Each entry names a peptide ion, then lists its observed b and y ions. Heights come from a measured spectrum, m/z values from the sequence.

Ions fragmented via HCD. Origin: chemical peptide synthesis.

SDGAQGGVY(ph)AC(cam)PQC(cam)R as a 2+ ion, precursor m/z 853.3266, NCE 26
175.119 6 y1
260.088 13 b3
331.125 26 b4
459.183 11 b5
516.205 9 b6
560.261 73 y4
688.268 28 y11^2
720.292 24 y5
723.786 8 y12^2
752.297 10 y13^2
791.329 35 y6
915.324 9 b9
1034.358 65 y7
1133.427 9 y8
1146.392 23 b11
1190.448 37 y9
1247.470 100 y10

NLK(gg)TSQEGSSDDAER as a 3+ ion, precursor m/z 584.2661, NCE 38
175.119 34 y1
188.103 1 y3^2
228.134 14 b2
304.162 11 y2
329.680 1 b5^2
375.199 67 y3
470.272 21 b3
490.226 66 y4
571.320 6 b4
605.253 48 y5
658.352 2 b5
692.285 67 y6
762.332 4 y13^2
779.317 45 y7
786.410 4 b6
836.338 100 y8
965.381 40 y9
1093.439 4 y10
1180.471 15 y11
1281.519 8 y12

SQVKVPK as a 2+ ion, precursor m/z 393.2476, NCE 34
147.113 20 y1
216.098 51 b2
244.166 100 y2
315.166 12 b3
343.234 16 y3
443.261 3 b4
471.329 9 y4
542.330 16 b5
570.397 18 y5

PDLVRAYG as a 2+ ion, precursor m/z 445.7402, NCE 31
213.087 23 b2
291.174 3 b5^2
326.171 3 b3
326.692 3 b6^2
466.241 9 y4
565.309 22 y5
652.378 2 b6
678.393 57 y6
793.420 100 y7

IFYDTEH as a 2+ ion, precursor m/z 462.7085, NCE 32
156.077 100 y1
251.101 6 y4^2
261.160 12 b2
285.119 16 y2
386.167 28 y3
501.194 27 y4
664.257 60 y5
811.326 27 y6

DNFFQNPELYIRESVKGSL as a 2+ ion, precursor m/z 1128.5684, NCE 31
230.077 88 b2
377.146 100 b3
404.250 52 y4
503.319 7 y5
524.214 33 b4
652.273 22 b5
745.914 14 y13^2
766.315 21 b6
802.936 20 y14^2
866.965 11 y15^2
875.495 31 y8
940.499 33 y16^2
988.579 19 y9
1014.033 23 y17^2
1019.505 20 b17^2
1063.021 35 b18^2
1071.055 32 y18^2
1151.642 32 y10
1264.726 12 y11
1490.821 40 y13

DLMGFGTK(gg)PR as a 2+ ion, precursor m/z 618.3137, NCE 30
175.119 1 y1
229.118 41 b2
272.172 17 y2
336.693 2 y5^2
360.159 6 b3
410.227 7 y6^2
417.180 12 b4
438.738 5 y7^2
504.258 16 y8^2
514.310 9 y3
564.249 2 b5
615.357 13 y4
672.379 71 y5
819.447 29 y6
876.469 100 y7
964.456 1 b8
1007.509 29 y8

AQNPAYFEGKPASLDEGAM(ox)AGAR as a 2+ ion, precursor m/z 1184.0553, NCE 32
175.119 7 y1
200.103 23 b2
303.178 7 y3
314.146 23 b3
374.215 5 y4
411.199 7 b4
482.236 12 b5
645.299 20 b6
649.309 7 y7
778.351 20 y8
792.367 12 b7
893.378 8 y9
921.410 11 b8
943.441 5 y18^2
1006.462 4 y10
1027.486 28 y20^2
1084.507 11 y21^2
1093.494 7 y11
1106.526 7 b10
1261.584 100 y13
1389.679 4 y14
1446.701 20 y15
1575.743 14 y16
1589.759 4 b15
1722.812 15 y17

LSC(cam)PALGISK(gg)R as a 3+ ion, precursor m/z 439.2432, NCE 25
175.119 8 y1
201.123 13 b2
252.648 8 y3^2
309.190 9 y4^2
337.701 13 y5^2
361.154 9 b3
394.243 7 y6^2
417.257 10 y2
429.761 3 y7^2
458.207 7 b4
478.288 54 y8^2
504.289 100 y3
529.244 40 b5
558.303 37 y9^2
601.819 19 y10^2
617.373 24 y4
642.328 4 b6
674.394 92 y5
699.349 28 b7
787.478 21 y6
858.516 6 y7
955.568 17 y8

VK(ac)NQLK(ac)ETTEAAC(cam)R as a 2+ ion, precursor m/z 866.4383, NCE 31
175.119 9 y1
270.181 61 b2
335.150 14 y2
384.224 17 b3
406.187 17 y3
477.224 27 y4
512.283 20 b4
513.285 1 b8^2
606.266 14 y5
625.367 11 b5
707.314 23 y6
795.472 4 b6
808.362 47 y7
816.904 1 y13^2
937.404 77 y8
1107.510 100 y9
1220.594 52 y10
1348.653 22 y11
1462.695 59 y12